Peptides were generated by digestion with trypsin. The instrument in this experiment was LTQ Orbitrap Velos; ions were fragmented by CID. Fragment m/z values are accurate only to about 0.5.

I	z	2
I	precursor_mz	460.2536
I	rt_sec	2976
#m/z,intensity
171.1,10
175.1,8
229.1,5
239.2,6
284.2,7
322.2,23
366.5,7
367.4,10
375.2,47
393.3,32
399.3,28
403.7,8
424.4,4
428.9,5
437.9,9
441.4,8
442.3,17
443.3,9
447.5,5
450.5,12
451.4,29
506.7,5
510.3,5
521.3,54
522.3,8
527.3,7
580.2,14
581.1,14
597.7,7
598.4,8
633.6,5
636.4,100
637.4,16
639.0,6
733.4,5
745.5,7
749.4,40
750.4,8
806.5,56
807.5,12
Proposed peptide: LGLDQAFR (prob. 99%)
Modified residues: none | Molecular formula: C41H66N12O12 | Calculated monoisotopic mass: 918.4923 Da | Mass error: +0.4 ppm | Share of listed intensity explained: 77% | Backbone bonds with an ion: 7 of 7 | Precursor neutral mass: 918.493 Da | Residues whose order the peaks leave open: none
Assigned peaks: 171.1: b2; 175.1: y1; 284.2: b3; 322.2: y2; 375.2: y3-H2O or y6^2; 393.3: y3; 399.3: b4; 403.7: y7^2; 451.4: prec-H2O^2; 510.3: b5-NH3; 521.3: y4; 522.3: y4 13C; 527.3: b5; 598.4: b6; 636.4: y5; 637.4: y5 13C; 745.5: b7; 749.4: y6; 750.4: y6 13C; 806.5: y7; 807.5: y7 13C